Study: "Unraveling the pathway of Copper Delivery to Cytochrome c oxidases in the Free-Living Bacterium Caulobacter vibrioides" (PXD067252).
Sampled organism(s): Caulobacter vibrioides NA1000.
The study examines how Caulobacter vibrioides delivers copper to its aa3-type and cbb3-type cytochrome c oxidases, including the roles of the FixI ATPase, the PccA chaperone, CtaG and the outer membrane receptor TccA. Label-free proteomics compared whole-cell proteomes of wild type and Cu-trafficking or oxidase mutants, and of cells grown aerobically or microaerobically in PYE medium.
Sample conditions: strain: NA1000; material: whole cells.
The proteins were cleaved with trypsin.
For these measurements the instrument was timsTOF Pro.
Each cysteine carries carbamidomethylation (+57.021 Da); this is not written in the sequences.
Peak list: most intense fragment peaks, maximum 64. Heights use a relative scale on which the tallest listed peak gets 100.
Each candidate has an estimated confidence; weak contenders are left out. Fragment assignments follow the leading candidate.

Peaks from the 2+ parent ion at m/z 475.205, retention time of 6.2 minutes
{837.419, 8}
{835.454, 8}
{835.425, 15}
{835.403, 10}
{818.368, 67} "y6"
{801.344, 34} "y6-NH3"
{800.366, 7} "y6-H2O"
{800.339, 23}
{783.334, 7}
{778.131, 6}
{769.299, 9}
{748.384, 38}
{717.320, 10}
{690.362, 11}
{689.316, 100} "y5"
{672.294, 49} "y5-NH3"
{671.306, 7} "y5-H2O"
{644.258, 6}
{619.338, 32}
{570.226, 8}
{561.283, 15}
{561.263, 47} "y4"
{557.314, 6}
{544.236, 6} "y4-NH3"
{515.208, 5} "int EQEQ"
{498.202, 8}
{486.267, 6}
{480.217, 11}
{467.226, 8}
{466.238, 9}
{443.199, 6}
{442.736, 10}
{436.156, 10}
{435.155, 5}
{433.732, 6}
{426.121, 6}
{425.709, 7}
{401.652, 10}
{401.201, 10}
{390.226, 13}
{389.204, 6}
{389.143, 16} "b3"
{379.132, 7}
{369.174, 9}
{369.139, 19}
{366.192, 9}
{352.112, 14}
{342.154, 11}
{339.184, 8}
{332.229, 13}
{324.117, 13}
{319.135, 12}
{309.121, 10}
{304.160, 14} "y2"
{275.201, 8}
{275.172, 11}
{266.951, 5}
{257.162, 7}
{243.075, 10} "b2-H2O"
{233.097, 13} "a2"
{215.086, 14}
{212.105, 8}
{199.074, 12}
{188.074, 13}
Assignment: MEQEQER (95%)
Modifications: none
Formula: C36H60N12O16S
Matched intensity: 41%
Protein: Elongation factor G (fusA, B8H414)
Species: Caulobacter vibrioides
Termini: one end was not made by the enzyme
Residues whose order the peaks leave open: E4-Q5, E6-R7